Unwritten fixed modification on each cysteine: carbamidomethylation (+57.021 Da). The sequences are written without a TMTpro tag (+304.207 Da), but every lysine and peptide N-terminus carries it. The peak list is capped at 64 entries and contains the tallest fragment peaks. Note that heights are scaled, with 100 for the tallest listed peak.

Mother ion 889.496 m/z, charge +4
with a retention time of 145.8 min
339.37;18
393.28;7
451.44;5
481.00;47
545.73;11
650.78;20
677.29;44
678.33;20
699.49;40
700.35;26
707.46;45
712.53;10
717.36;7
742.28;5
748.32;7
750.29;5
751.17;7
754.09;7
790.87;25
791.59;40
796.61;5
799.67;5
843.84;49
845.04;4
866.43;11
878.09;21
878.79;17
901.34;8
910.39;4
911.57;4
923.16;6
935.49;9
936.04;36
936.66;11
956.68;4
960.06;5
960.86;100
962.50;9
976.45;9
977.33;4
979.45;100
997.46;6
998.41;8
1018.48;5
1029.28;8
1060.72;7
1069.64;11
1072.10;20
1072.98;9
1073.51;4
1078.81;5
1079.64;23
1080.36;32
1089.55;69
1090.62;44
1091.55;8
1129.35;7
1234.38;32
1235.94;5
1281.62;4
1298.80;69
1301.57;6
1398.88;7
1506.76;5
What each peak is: y1 (451.44), y3 (677.29), y3++ (339.37), y4 (748.32), y6++ (481.00), y13++ (878.09), y14++ (935.49), y15++ (979.45), y17++ (1072.10), b5 (717.36), b8 (976.45), b9 (1089.55), b15++ (843.84), b19++ (1079.64), b14-H2O++ (790.87), y9++ or b11++ (650.78), y10++ or b5-H2O (699.49), y3 iso1 (678.33), b8 iso1 (977.33), b9 iso1 (1090.62)
Peptide call: GGQAVDSGIPLLSVSDPFIPLQVPDAPEK (probable, 90%)
Modified residues: only the fixed ones
Elemental formula: C149[13C]14H262N34[15N]4O49
Bonds covered: 12 of 28
Taxon: Mus musculus

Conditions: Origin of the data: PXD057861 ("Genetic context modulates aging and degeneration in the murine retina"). Taxonomy: Mus musculus. Experimental condition: material: retina; mixed conditions: nine mouse strains at 4, 12 and 18 months, both sexes, plus pooled carrier channel. The digestion used trypsin. Instrument and fragmentation method: Orbitrap Eclipse, CID. Fragment m/z values are accurate only to about 0.5.